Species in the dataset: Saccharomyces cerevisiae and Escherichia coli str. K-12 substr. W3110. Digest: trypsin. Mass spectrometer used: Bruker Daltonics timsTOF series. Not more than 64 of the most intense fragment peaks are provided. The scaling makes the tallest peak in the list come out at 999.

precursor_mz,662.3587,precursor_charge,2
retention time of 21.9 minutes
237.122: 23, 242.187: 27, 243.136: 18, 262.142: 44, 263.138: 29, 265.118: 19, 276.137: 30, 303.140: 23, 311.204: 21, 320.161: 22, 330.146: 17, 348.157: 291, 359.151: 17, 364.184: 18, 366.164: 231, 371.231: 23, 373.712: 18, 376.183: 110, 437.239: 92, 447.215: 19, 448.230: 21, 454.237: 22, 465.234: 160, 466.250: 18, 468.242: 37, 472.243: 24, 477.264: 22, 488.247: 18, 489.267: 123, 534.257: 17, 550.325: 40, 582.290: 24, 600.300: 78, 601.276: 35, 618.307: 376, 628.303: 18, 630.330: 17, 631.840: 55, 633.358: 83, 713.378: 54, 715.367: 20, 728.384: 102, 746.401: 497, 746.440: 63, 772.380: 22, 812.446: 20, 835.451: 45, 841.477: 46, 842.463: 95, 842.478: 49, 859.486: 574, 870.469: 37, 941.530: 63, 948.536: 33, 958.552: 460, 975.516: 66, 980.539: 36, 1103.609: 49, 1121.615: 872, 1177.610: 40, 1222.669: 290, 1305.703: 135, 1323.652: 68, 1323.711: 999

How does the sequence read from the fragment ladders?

Precursor m/z = 662.3587, charge = 2+, neutral mass = 1322.703 Da.

y ions read from the C-terminal end; the starting point is water plus a proton (19.018):
y2 262.142: +243.124 = tentatively D + K, or R + S, order unknown
y3 376.183: +114.041 = N
y4 489.267: +113.084 = L/I
y5 618.307: +129.040 = E
y6 746.401: +128.094 = K
y7 859.486: +113.085 = L/I
y8 958.552: +99.066 = V
y9 1121.615: +163.063 = Y
y10 1222.669: +101.054 = T
Last y -> MH+ (whole peptide): 101.04 = T

For the b series, read from the N-terminus and start from a proton (1.007):
b? 366.164: +365.157 = an unread stretch
b? 465.234: +99.070 = V
b? 835.451: +370.217 = an unread stretch
b? 948.536: +113.085 = L/I
b? 1177.610: +229.074 = tentatively D + N, order unknown
Gap between the last b ion and the whole peptide (MH+, less water): 128.09 = K

b 1177.610 plus y 262.142 differs from the neutral mass plus two protons by 115.03 = D

The matched peptide reads TTYVIKELNDK and has a calculated mass of 1322.708 Da. Telling L from I takes more than these masses.

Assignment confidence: 99%
Ion assignments: int(TY-CO) (237.122), int(IK) (242.187), y2 (262.142), int(YV) (263.138), int(TY) (265.118), b3-H2O (348.157), y3-NH3 (359.151), int(TYV) (364.184), b3 (366.164), int(IKE) (371.231), y6++ (373.712), y3 (376.183), a4 (437.239), b4-H2O (447.215), b4 (465.234), y4-NH3 (472.243), y4 (489.267), y5-H2O (600.300), y5-NH3 (601.276), y5 (618.307), y6-H2O (728.384), y6 (746.401), b7 (835.451), y7-H2O (841.477), y7-NH3 (842.463), y7-H2O M+1 (842.478), y7 (859.486), y8-NH3 (941.530), b8 (948.536), y8 (958.552), y9-H2O (1103.609), y9 (1121.615), b10 (1177.610), y10 (1222.669), prec (1323.711)